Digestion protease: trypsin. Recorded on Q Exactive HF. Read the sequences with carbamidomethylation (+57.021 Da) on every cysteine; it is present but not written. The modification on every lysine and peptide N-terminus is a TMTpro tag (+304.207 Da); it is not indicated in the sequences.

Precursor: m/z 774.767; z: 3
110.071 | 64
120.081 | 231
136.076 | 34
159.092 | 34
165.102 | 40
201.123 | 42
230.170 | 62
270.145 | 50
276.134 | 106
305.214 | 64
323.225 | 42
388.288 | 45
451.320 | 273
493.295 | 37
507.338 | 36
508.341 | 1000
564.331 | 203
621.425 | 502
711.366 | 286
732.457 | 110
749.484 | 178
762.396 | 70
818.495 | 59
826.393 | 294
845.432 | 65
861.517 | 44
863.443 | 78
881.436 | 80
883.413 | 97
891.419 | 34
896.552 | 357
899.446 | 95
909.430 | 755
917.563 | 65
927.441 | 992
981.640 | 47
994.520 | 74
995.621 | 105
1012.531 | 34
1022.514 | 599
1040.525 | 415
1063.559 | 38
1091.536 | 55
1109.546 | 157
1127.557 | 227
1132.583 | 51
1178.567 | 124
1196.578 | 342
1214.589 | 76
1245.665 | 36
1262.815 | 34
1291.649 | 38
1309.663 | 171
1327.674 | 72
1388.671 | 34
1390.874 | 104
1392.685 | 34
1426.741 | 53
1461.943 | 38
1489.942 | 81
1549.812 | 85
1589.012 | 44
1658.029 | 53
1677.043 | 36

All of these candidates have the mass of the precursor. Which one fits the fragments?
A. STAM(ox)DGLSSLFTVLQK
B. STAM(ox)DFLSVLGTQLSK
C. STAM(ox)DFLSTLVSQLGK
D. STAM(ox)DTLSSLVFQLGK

Option D: STAM(ox)DTLSSLVFQLGK. b and y ions with a match: 6 for A, 5 for B, 8 for C and 16 for D.

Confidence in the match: confident, 99%
Marked peaks: 120.08 Imm-F | 201.12 int(LS) | 276.13 int(FQ) | 305.21 intact tag | 451.32 y1+ | 493.30 b2+ | 508.34 y2+ | 564.33 b3+ | 621.43 y3+ | 711.37 b4+ | 732.46 y4-NH3+ | 749.48 y4+ | 762.40 b5-CH4SO+ | 826.39 b5+ | 863.44 b6-CH4SO+ | 896.55 y5+ | 899.45 a6+ | 909.43 b6-H2O+ | 927.44 b6+ | 995.62 y6+ | 1012.53 a7+ | 1022.51 b7-H2O+ | 1040.53 b7+ | 1063.56 b8-CH4SO+ | 1109.55 b8-H2O+ | 1127.56 b8+ | 1196.58 b9-H2O+ | 1214.59 b9+ | 1309.66 b10-H2O+ | 1327.67 b10+ | 1426.74 b11+